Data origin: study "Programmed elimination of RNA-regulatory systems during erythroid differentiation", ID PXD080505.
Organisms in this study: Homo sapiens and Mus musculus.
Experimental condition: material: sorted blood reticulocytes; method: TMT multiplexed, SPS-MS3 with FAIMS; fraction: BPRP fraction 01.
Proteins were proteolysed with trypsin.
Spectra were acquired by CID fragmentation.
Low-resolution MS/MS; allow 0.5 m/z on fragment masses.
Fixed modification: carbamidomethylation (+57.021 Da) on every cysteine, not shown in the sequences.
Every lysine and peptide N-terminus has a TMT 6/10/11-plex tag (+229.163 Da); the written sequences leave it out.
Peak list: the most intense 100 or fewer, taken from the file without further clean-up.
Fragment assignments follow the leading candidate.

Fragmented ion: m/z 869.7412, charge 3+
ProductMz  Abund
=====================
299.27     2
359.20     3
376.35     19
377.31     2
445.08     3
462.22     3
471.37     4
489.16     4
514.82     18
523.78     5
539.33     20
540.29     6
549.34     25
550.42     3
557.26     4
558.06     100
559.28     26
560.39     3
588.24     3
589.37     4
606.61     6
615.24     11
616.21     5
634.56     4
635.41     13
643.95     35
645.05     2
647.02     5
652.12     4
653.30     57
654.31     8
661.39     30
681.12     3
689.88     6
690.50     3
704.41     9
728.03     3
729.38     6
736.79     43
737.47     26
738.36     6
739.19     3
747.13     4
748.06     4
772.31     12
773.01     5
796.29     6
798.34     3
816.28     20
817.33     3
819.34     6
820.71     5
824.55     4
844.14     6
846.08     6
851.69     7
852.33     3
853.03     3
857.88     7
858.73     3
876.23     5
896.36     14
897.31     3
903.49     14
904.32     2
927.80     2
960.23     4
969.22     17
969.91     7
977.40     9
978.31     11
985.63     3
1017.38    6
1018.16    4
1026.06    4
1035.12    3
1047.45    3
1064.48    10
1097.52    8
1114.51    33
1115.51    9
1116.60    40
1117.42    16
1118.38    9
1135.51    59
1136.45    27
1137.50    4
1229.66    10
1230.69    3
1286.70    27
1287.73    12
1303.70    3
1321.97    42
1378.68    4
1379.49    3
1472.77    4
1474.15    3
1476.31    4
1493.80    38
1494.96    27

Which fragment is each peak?
376.35 (y1 +K) | 539.33 (y2 +Y) | 653.30 (y3 +N) | 903.49 (y5 +SY) | 1017.38 (y6 +N) | 1114.51 (y7 +P) | 558.06 (y7(2+)) | 1229.66 (y8 +D) | 615.24 (y8(2+)) | 1286.70 (y9 +G) | 643.95 (y9(2+)) | 1472.77 (y10 +W) | 736.79 (y10(2+)) | 772.31 (y11(2+) +A) | 589.37 (b3 +MDI) | 704.41 (b4 +D) | 819.34 (b5 +D) | 977.40 (b7 +GT) | 1064.48 (b8 +S) | 1135.51 (b9 +A) | 661.39 (b10(2+) +W) | 1378.68 (b11 +G) | 689.88 (b11(2+)) | 1493.80 (b12 +D) | 896.36 (b15(2+) +PNS) | 978.31 (b16(2+) +Y) | 1116.60 (b18(2+) +NY) | 1097.52 (y7-NH3) | 969.22 (b16-H2O(2+)) | 635.41 (y3-H2O or y9-NH3(2+)) | 816.28 (y4 or y12(2+)) | 377.31 (y1 M+1) | 540.29 (y2 M+1) | 654.31 (y3 M+1) | 904.32 (y5 M+1) | 1115.51 (y7 M+1) | 1136.45 (b9 M+1) | 1230.69 (y8 M+1) | 1287.73 (y9 M+1) | 1379.49 (b11 M+1) | 1494.96 (b12 M+1)

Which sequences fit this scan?
MDIDDGTSAWGDPNSYNYK 0.99

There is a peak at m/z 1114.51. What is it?
The m/z 1114.51 peak is y7, meaning the last 7 residues (PNSYNYK), charge 1+.

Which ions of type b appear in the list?
b3, b4, b5, b7, b8, b9, b10, b11, b12, b15, b16 and b18.

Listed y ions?
y1, y2, y3, y5, y6, y7, y8, y9, y10 and y11.

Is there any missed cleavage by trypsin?
No site was missed.